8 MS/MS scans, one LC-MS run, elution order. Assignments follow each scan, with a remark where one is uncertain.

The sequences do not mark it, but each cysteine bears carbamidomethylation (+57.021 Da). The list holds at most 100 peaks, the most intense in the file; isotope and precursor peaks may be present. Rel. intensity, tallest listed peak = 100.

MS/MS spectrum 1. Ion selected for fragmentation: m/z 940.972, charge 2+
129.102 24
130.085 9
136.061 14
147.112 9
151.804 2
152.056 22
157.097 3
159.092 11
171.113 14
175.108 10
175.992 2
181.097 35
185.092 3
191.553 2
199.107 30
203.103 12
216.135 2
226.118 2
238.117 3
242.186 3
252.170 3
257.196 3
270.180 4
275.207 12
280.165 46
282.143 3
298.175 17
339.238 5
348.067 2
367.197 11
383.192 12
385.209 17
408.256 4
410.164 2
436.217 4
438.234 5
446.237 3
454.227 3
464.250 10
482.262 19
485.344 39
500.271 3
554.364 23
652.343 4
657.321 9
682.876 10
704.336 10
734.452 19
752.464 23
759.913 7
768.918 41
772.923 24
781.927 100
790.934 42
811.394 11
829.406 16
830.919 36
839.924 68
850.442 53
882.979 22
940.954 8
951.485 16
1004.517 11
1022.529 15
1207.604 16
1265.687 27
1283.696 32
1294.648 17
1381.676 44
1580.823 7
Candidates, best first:
#1 TTPTVSSGQATPTS[Phospho]PIKK: 0.99
Modified residues: phosphorylation on S14
Bonds covered: 11 of 17
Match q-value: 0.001
Protein's organism: Homo sapiens
What each peak is: {"147.112": "y1", "275.207": "y2", "485.344": "y4", "652.343": "y5", "850.442": "y7", "951.485": "y8", "1022.529": "y9", "1207.604": "y11", "1294.648": "y12", "1381.676": "y13", "839.924": "y16++", "203.103": "b2", "500.271": "b5", "129.102": "y1-H2O", "130.085": "y1-NH3", "257.196": "y2-H2O", "554.364": "y5-H3PO4", "752.464": "y7-H3PO4", "1004.517": "y9-H2O", "1283.696": "y13-H3PO4", "790.934": "y16-H3PO4++", "830.919": "y16-H2O++", "185.092": "b2-H2O", "282.143": "b3-H2O", "383.192": "b4-H2O", "482.262": "b5-H2O", "175.108": "a2", "171.113": "int(TP-CO)", "181.097": "int(TP-H2O)", "199.107": "int(TP)", "242.186": "int(IK)", "280.165": "int(PTV-H2O)", "298.175": "int(PTV)", "339.238": "int(PIK)", "385.209": "int(PTVS)", "704.336": "int(PTS[Phospho]PIK)"}

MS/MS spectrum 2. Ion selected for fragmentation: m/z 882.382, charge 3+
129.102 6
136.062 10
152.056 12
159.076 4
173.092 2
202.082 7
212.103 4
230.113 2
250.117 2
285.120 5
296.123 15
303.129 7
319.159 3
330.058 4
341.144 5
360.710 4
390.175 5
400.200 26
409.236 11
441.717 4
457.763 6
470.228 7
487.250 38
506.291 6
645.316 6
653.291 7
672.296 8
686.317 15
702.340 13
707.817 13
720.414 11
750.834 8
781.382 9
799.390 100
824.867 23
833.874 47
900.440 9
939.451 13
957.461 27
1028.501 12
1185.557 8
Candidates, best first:
#1 SNTFS[Phospho]PSKAEGDSAGTAGTPGGTPAGDK: 0.65
#2 SNTFSPSKAEGDS[Phospho]AGTAGTPGGTPAGDK: 0.15
#3 SNTFSPS[Phospho]KAEGDSAGTAGTPGGTPAGDK: 0.05
#4 other: 0.15
Too few site-determining ions to place the modification firmly.
Protein's organism: Homo sapiens
What each peak is for the leading candidate: {"319.159": "y3", "487.250": "y5", "645.316": "y7", "702.340": "y8", "799.390": "y9", "400.200": "y9++", "900.440": "y10", "957.461": "y11", "1028.501": "y12", "202.082": "b2", "303.129": "b3", "129.102": "y1-H2O", "470.228": "y5-NH3", "781.382": "y9-H2O", "441.717": "y10-H2O++", "939.451": "y11-H2O", "285.120": "b3-H2O", "159.076": "int(SA)", "173.092": "int(TA)", "212.103": "int(PGG)", "230.113": "int(AGT)", "341.144": "int(PAGD)"}

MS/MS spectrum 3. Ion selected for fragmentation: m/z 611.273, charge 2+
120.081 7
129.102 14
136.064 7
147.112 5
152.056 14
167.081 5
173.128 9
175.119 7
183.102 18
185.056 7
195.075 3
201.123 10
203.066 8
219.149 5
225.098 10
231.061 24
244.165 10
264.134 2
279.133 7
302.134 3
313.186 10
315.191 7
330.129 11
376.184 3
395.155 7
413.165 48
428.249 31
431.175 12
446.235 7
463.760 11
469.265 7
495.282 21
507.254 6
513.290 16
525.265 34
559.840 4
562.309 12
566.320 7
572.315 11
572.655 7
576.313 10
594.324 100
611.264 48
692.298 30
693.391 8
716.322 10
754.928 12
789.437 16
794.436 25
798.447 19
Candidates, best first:
#1 DDVTVPS[Phospho]PPSK: 0.98
Modified residues: phosphorylation on S7
Bonds covered: 6 of 10
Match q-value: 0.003
Protein's organism: Homo sapiens
What each peak is: {"147.112": "y1", "428.249": "y4", "692.298": "y6", "231.061": "b2", "330.129": "b3", "431.175": "b4", "129.102": "y1-H2O", "313.186": "y3-H2O", "594.324": "y6-H3PO4", "693.391": "y7-H3PO4", "794.436": "y8-H3PO4", "413.165": "b4-H2O", "203.066": "a2", "302.134": "a3", "173.128": "int(VT-CO)", "201.123": "int(VT)"}

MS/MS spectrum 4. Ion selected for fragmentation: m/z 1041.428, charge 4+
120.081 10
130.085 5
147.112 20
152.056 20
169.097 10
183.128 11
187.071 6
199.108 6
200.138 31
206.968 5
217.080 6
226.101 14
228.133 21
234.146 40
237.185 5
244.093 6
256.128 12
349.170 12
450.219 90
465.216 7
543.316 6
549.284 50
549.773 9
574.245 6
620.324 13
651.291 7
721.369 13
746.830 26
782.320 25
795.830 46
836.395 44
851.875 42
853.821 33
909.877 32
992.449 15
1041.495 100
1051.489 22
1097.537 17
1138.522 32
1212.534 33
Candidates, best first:
#1 NLGELS[Phospho]RT[Phospho]TSEDNEVFGEADANQNN[Deamidated]GTSSQDTAVTDSK: 0.55
#2 NLGELS[Phospho]RT[Phospho]TSEDNEVFGEADANQN[Deamidated]NGTSSQDTAVTDSK: 0.10
#3 NLGELS[Phospho]RT[Phospho]TSEDNEVFGEADAN[Deamidated]QNNGTSSQDTAVTDSK: 0.10
#4 other: 0.25
What each peak is for the leading candidate: {"147.112": "y1", "234.146": "y2", "349.170": "y3", "450.219": "y4", "549.284": "y5", "620.324": "y6", "721.369": "y7", "836.395": "y8", "1051.489": "y10", "1138.522": "y11", "228.133": "b2", "853.821": "b14++", "130.085": "y1-NH3", "200.138": "a2", "187.071": "int(GE)", "217.080": "int(SE)", "244.093": "int(NE)", "120.081": "F immonium"}

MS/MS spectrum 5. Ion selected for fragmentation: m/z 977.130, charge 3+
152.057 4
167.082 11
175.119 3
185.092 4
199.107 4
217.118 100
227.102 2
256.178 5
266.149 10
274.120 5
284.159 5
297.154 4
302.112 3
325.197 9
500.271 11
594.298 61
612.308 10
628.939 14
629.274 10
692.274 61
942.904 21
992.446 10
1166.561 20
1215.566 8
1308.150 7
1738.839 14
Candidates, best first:
#1 RVS[Phospho]GPDPKPGSNCSPAQSVLSEVPSVPT: 0.55
#2 other: 0.45
What each peak is: {"217.118": "y2", "500.271": "y5", "256.178": "b2", "692.274": "b6", "1215.566": "b23++", "199.107": "y2-H2O", "325.197": "b3-H3PO4", "594.298": "b6-H3PO4", "942.904": "b18-H2O++", "992.446": "b19-H2O++", "1166.561": "b23-H3PO4++", "1308.150": "b26-H3PO4++", "167.082": "int(SP-H2O)", "185.092": "int(SP)", "266.149": "int(VPS-H2O)", "284.159": "int(VPS)", "297.154": "int(PAQ)"}

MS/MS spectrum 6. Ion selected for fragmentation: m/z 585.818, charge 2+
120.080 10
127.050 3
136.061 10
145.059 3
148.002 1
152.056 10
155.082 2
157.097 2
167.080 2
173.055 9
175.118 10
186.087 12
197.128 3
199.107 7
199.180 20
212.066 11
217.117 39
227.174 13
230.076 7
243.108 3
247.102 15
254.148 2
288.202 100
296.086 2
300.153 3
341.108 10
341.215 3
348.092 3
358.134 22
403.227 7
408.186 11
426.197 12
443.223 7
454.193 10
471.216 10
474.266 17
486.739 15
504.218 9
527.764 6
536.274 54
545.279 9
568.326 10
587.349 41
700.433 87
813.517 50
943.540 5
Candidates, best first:
#1 [Carbamyl]-QADIMLPALR: 0.85
#2 other: 0.15
Modified residues: carbamylation on the N-terminus
Bonds covered: 5 of 9
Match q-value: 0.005
Protein's organism: Homo sapiens
What each peak is: {"175.118": "y1", "288.202": "y2", "243.108": "b2", "358.134": "b3", "471.216": "b4", "341.108": "b3-NH3", "454.193": "b4-NH3", "443.223": "a4", "300.153": "int(ADI)"}

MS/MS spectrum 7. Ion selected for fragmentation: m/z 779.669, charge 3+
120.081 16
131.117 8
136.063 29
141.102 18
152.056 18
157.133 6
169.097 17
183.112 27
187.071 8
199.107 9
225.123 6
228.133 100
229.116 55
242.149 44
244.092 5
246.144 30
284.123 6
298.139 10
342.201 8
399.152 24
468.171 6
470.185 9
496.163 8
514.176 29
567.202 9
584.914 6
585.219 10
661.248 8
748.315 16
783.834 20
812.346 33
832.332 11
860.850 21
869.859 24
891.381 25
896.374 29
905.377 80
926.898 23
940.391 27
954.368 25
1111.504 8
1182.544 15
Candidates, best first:
#1 APEGDDFLSLHAES[Phospho]DGEGALQV: 0.75
#2 APEGDDFLS[Phospho]LHAESDGEGALQV: 0.10
Too few site-determining ions to place the modification firmly.
Protein's organism: Homo sapiens
What each peak is for the leading candidate: {"246.144": "y2", "169.097": "b2", "298.139": "b3", "470.185": "b5", "585.219": "b6", "1182.544": "b11", "954.368": "b18++", "228.133": "y2-H2O", "229.116": "y2-NH3", "342.201": "y3-NH3", "567.202": "b6-H2O", "783.834": "b15-H3PO4++", "812.346": "b16-H3PO4++", "905.377": "b18-H3PO4++", "141.102": "a2", "187.071": "int(EG)", "242.149": "int(LQ)", "244.092": "int(GEG)", "284.123": "int(PEG)", "399.152": "int(PEGD)", "514.176": "int(PEGDD)", "661.248": "int(PEGDDF)", "120.081": "F immonium"}

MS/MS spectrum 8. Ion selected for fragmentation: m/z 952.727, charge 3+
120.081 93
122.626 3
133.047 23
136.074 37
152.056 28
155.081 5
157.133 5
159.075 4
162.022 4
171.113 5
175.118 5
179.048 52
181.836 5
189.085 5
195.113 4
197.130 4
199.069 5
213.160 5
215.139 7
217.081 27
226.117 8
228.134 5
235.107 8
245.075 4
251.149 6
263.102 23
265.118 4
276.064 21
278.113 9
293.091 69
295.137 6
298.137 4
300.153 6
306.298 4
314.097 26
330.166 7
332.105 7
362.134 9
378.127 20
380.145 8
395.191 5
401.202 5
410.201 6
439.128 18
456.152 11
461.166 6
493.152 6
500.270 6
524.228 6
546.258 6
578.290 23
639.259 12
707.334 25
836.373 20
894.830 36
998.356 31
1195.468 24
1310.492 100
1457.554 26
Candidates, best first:
#1 SPQPPAEEDEDDFDDTLVAIDTYNC: 0.90
Modified residues: only the fixed ones
Bonds covered: 10 of 24
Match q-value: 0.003
Protein's organism: Homo sapiens
What each peak is: {"179.048": "y1", "293.091": "y2", "456.152": "y3", "410.201": "b4", "578.290": "b6", "707.334": "b7", "836.373": "b8", "1195.468": "b11", "1310.492": "b12", "1457.554": "b13", "276.064": "y2-NH3", "439.128": "y3-NH3", "295.137": "b3-H2O", "171.113": "int(VA)", "189.085": "int(DT-CO)", "195.113": "int(PP)", "199.069": "int(DT-H2O)", "213.160": "int(LV)", "215.139": "int(TL)", "217.081": "int(DT)", "226.117": "int(PQ)", "235.107": "int(DF-CO)", "245.075": "int(ED)", "263.102": "int(DF)", "265.118": "int(TY)", "278.113": "int(YN)", "298.137": "int(PAE)", "300.153": "int(AID)", "314.097": "int(DDT-H2O)", "330.166": "int(DTL)", "332.105": "int(DDT)", "362.134": "int(DTY-H2O)", "378.127": "int(DDF)", "380.145": "int(DTY)", "395.191": "int(PPAE)", "401.202": "int(AIDT)", "493.152": "int(DDFD)", "524.228": "int(PPAEE)", "639.259": "int(PPAEED)", "120.081": "F immonium", "136.074": "Y immonium"}

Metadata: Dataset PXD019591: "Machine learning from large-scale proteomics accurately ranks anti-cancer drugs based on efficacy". organism=Homo sapiens. The sample: material: cancer cell line. The proteins had been digested by trypsin. Instrument = Q Exactive Plus.